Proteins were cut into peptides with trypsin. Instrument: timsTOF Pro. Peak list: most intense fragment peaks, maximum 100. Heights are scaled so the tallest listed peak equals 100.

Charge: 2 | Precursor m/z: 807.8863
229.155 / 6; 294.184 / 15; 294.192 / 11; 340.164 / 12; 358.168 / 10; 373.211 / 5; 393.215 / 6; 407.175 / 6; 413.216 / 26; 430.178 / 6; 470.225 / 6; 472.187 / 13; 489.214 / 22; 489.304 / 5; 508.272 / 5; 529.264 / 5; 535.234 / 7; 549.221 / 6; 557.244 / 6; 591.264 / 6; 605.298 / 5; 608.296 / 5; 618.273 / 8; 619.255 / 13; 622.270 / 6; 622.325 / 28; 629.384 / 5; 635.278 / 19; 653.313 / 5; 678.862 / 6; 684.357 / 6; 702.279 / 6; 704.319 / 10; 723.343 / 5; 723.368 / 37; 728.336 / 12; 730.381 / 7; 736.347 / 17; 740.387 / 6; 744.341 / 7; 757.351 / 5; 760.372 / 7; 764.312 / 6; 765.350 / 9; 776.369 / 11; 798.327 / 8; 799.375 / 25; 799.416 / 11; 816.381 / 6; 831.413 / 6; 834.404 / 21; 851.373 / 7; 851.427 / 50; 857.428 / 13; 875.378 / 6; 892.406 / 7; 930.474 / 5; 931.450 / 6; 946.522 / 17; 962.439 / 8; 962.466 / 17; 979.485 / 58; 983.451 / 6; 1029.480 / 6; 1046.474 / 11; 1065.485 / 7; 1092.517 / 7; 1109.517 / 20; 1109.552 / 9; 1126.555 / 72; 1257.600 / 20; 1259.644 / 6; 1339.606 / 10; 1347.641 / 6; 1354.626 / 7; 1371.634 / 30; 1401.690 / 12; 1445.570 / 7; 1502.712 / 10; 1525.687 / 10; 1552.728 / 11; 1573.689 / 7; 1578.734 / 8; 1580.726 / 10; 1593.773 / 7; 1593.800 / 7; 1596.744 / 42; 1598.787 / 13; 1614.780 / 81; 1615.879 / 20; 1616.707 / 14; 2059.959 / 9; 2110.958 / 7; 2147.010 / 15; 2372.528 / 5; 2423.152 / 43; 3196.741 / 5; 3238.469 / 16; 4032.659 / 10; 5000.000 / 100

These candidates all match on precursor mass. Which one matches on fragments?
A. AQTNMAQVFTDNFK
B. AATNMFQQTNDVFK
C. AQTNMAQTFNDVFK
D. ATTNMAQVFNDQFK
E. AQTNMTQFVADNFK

Chosen: B (AATNMFQQTNDVFK). Matched ions (b and y): 2 for A, 12 for B, 3 for C, 1 for D and 2 for E.

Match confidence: firm
Labelled peaks: 1126.56 y9, 979.49 y8, 851.43 y7, 723.37 y6, 1371.63 y11, 622.33 y5, 799.38 parent-NH3++, 489.21 b5, 834.40 y7-NH3, 1257.60 y10, 1109.52 y9-NH3, 962.47 y8-NH3, 294.18 y2, 472.19 b5-NH3, 619.26 b6-NH3, 728.34 y12-NH3++, 340.16 b4-H2O, 1525.69 y13-H2O, 358.17 b4, 618.27 b6-H2O, 1354.63 y11-NH3, 892.41 b8, 535.23 int MFQQ, 407.18 int MFQ, 875.38 b8-NH3, 508.27 y4, 605.30 y5-NH3